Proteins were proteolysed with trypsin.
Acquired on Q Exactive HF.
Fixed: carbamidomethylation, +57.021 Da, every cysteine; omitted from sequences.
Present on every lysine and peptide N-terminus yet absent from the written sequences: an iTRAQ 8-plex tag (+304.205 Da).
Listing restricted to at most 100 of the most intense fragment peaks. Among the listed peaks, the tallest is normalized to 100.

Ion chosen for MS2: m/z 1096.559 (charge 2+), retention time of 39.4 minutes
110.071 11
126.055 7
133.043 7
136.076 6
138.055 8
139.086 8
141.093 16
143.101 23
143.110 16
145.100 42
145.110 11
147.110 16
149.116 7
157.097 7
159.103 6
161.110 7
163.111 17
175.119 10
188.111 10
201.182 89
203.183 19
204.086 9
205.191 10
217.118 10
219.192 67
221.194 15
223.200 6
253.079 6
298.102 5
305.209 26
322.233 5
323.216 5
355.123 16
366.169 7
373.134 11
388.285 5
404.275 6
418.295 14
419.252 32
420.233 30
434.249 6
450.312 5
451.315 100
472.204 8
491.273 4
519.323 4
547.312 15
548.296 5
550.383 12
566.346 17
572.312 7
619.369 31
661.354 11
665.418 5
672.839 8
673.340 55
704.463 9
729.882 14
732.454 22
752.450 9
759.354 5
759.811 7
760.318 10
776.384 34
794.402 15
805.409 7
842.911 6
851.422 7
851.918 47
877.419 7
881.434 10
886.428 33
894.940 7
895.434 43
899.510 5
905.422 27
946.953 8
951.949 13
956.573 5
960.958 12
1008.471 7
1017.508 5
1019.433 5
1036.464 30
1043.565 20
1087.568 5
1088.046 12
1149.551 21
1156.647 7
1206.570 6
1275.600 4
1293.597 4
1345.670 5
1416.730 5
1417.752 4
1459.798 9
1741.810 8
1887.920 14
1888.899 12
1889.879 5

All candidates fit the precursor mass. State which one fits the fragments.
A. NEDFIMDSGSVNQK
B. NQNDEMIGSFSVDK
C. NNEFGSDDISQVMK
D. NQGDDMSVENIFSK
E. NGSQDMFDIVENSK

B, peptide NQNDEMIGSFSVDK. Ion types: b and y; matched: 4 for A, 18 for B, 3 for C, 4 for D and 3 for E.

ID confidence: confident
Marked peaks:
* 451.315 = y1
* 566.346 = y2
* 665.418 = y3
* 752.450 = y4
* 899.510 = y5
* 1043.565 = y7
* 1156.647 = y8
* 1416.730 = y10
* 419.252 = b1
* 547.312 = b2
* 661.354 = b3
* 776.384 = b4
* 905.422 = b5
* 1036.464 = b6
* 1149.551 = b7
* 1206.570 = b8
* 1293.597 = b9
* 1741.810 = b13
* 759.354 = b4-NH3
* 1019.433 = b6-NH3
* 1275.600 = b9-H2O
* 519.323 = a2
* 1008.471 = a6
* 1087.568 = parent-H2O^2
* 1088.046 = parent-NH3^2